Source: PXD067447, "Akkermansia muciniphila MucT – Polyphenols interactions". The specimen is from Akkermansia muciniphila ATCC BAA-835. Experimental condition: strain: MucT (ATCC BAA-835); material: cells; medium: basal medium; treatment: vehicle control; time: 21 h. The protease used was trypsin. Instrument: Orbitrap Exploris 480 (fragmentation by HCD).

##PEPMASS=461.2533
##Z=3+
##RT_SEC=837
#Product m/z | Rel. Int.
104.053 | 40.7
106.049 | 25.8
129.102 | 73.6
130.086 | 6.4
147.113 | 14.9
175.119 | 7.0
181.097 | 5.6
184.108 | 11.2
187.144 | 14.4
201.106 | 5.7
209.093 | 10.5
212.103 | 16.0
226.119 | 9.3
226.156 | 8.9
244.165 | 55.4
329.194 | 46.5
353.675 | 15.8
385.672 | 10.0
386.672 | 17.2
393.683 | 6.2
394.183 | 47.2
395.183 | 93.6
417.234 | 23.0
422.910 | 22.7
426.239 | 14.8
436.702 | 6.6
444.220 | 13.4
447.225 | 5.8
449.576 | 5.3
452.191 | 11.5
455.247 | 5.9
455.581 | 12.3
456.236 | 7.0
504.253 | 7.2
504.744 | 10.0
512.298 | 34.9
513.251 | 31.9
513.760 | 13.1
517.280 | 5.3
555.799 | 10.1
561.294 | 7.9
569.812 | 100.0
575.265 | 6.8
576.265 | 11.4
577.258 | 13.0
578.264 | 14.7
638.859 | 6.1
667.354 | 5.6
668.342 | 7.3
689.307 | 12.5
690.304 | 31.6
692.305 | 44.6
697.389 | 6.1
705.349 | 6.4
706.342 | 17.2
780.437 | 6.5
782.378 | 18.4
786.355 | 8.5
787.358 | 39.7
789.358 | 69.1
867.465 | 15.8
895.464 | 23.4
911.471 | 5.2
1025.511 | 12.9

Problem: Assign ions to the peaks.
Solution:
ion	m/z
y1 +K	147.113
y2 +P	244.165
y6	697.389
y9²⁺ +GRL	512.298
y10²⁺ +D	569.812
y11³⁺ +K	422.910
b8	911.471
b8²⁺	456.236
b9 +N	1025.511
b9²⁺	513.251
y1-H2O	129.102
y1-NH3	130.086
y2-H2O	226.156
b2-H2O	226.119
b6-H2O	667.354
b6-NH3	668.342
b8-H2O²⁺	447.225
b9-H2O²⁺	504.253
b9-NH3²⁺	504.744
b10-NH3²⁺	561.294
prec-H2O³⁺	455.247
prec-NH3³⁺	455.581

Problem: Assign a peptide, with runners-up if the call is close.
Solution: {"DKDGRLPENLPK": "99%"}